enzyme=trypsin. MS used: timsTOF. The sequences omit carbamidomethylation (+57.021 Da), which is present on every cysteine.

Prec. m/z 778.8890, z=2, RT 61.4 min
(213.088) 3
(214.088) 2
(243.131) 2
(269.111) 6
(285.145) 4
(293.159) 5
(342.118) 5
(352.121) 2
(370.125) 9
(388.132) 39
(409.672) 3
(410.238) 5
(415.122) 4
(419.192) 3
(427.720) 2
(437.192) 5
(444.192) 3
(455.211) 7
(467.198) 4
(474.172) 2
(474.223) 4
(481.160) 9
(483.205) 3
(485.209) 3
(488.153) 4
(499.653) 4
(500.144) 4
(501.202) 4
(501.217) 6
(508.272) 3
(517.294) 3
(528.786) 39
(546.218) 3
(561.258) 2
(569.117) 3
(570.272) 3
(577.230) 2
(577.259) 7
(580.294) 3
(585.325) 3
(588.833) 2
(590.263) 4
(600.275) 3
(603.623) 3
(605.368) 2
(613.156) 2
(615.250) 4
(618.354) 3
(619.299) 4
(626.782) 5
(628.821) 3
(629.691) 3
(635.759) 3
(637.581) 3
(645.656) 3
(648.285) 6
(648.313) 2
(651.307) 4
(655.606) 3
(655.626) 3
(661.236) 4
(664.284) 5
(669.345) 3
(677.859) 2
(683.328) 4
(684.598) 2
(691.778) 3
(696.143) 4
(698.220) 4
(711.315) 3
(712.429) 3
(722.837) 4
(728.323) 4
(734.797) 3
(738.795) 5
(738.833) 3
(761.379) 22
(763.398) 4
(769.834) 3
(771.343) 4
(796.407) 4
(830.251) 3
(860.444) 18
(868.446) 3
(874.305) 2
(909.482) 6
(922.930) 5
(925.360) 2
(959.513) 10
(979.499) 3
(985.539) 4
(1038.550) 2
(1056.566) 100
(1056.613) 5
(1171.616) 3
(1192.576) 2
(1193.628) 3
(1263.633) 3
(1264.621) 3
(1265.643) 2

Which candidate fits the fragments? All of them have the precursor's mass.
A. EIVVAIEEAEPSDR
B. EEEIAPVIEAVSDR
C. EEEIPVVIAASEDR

(C)

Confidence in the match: almost certain
What each peak is: 243.131: int(EI), 370.125: b3-H2O, 388.132: b3, 419.192: y3, 483.205: b4-H2O, 501.217: b4, 528.786: y10^2, 577.259: y5, 585.325: y11^2, 648.285: y6, 761.379: y7, 796.407: b7, 860.444: y8, 909.482: b8, 959.513: y9, 1038.550: y10-H2O, 1056.566: y10